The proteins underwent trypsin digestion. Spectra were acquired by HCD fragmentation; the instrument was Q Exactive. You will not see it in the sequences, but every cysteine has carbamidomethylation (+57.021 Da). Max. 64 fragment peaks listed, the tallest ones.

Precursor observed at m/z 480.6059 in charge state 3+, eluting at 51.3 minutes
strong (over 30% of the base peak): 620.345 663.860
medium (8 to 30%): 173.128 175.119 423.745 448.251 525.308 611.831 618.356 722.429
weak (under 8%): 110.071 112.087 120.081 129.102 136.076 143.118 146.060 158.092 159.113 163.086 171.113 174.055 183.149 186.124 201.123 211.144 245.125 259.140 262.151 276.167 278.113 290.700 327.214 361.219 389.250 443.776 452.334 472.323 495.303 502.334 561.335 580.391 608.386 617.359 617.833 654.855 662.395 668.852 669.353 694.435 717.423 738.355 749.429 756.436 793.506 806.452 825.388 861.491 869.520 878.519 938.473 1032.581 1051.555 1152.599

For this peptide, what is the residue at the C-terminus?
That is arginine (R).

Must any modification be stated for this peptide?
Reportable modification: yes; oxidation to kynurenine on W3.

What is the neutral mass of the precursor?
The neutral mass is 1438.796 Da, from (m/z − 1.00728) × 3.

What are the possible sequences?
ISW(+3.99)YLRDIITR
ID confidence: highly likely, 90%
Other candidates: none

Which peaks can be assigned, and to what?
175.119 y1+
276.167 y2+
389.250 y3+
502.334 y4+
617.359 y5+
443.776 y7++
525.308 y8++
620.345 y9++
663.860 y10++
201.123 b2+
938.473 b7+
1051.555 b8+
158.092 y1-NH3+
259.140 y2-NH3+
186.124 y3-H2O++
756.436 y6-NH3+
869.520 y7-NH3+
1032.581 y8-NH3+
611.831 y9-NH3++
654.855 y10-H2O++
173.128 a2+
278.113 int(SW(+3.99))
112.087 imm(R-NH3)
136.076 imm(Y)